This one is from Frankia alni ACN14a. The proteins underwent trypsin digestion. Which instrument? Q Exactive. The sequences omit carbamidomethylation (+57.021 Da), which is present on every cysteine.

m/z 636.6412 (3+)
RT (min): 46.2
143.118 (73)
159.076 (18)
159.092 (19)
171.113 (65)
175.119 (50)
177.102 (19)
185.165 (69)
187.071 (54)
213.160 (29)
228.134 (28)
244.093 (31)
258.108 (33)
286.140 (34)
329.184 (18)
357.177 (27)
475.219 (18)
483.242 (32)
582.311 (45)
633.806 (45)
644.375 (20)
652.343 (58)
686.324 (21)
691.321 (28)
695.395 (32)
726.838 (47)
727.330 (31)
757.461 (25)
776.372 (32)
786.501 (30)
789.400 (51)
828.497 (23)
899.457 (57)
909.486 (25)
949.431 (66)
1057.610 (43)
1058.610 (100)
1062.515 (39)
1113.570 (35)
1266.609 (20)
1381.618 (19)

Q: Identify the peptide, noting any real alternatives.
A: VAGEVADGFLCHGFTTAR (very strong)

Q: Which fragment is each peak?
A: a2 143.12, y8 949.43, b2 171.11, y6 652.34, internal GE 187.07, y7 789.40, y1 175.12, y13++ 726.84, y11++ 633.81, y9 1062.52, internal GEV 286.14, internal AGE 258.11, y14++ 776.37, internal ADG 244.09, y12++ 691.32, b3 228.13, b4 357.18, y11 1266.61, internal GE-CO 159.08, y8++ 475.22, a4 329.18

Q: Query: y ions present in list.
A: y1, y6, y7, y8, y9, y11, y12, y13 and y14.

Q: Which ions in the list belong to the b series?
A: b2, b3 and b4.